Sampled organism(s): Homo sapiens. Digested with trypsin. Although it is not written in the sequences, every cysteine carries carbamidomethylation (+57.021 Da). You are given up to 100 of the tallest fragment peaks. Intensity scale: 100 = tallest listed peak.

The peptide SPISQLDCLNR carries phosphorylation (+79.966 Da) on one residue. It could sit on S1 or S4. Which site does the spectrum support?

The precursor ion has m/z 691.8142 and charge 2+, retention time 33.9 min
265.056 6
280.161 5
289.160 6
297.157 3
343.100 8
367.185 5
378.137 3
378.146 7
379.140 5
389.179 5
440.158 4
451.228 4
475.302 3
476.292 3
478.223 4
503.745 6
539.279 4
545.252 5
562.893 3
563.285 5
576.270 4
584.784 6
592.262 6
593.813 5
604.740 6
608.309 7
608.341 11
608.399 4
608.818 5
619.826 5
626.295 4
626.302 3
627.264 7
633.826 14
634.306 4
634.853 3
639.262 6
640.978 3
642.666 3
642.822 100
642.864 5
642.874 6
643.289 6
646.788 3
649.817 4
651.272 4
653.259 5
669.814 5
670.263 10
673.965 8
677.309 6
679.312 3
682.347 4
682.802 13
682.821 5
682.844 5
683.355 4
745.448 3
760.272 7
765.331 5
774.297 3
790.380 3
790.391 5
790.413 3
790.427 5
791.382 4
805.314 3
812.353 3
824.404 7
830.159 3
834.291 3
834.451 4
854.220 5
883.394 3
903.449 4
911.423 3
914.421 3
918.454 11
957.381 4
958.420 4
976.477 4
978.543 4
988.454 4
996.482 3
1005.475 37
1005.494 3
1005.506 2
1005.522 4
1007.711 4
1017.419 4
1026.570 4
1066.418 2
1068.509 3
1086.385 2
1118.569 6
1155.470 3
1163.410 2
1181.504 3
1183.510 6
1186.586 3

It is on S1, making the peptide S[+79.9663]PISQLDCLNR. The signal assigned to b3 at 378.146, y10^2+ at 608.309 and y8 at 1005.475 is compatible with S1 and not with S4.

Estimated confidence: 99%
Annotated peaks: 642.822 parent-H3PO4^2+, 1005.475 y8, 682.802 parent-H2O^2+, 918.454 y7, 608.341 b6-H3PO4, 378.146 b3, 608.309 y10^2+, 265.056 b2, 677.309 y5, 289.160 y2, 1118.569 y9, 280.161 b3-H3PO4, 790.391 y6, 545.252 y4-NH3, 988.454 y8-NH3, 883.394 b8-H3PO4, 996.482 b9-H3PO4